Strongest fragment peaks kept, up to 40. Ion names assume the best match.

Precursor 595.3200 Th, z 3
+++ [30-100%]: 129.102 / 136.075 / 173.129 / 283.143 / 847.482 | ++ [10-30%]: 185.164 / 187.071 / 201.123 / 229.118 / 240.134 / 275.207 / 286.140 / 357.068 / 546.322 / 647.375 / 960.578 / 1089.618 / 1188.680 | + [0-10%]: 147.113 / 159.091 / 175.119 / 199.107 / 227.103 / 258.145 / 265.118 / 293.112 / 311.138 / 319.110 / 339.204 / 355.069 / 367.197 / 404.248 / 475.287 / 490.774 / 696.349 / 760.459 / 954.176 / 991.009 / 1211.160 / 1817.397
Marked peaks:
129.102  y1-H2O
136.075  imm Y
147.113  y1
173.129  internal LS-CO
187.071  internal EG
201.123  internal LS
229.118  internal VE
240.134  internal EK-H2O
258.145  internal EK
265.118  internal YE-CO
275.207  y2
283.143  a2
286.140  internal EGV
293.112  internal YE
311.138  b2
404.248  y3
475.287  y4
546.322  y5
647.375  y6
760.459  y7
847.482  y8
960.578  y9
1089.618  y10
1188.680  y11
Assignment: FYEGVVELSLTAAEKK
Estimated probability: 0.99
Could also be: none
Molecular formula: C82H130N18O26
Calculated mass: 1782.9404 Da
Error: -1.2 ppm
Explained intensity: 83%
Backbone bonds with an ion: 12 of 15
From protein: Nuclear pore complex protein Nup155 (NUP155, O75694)
Taxon: Homo sapiens

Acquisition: The sample was sourced from Homo sapiens. Sample details: material: cultured cells; fraction: HILIC fraction 11. Enzyme: trypsin. Fragmentation was done with HCD.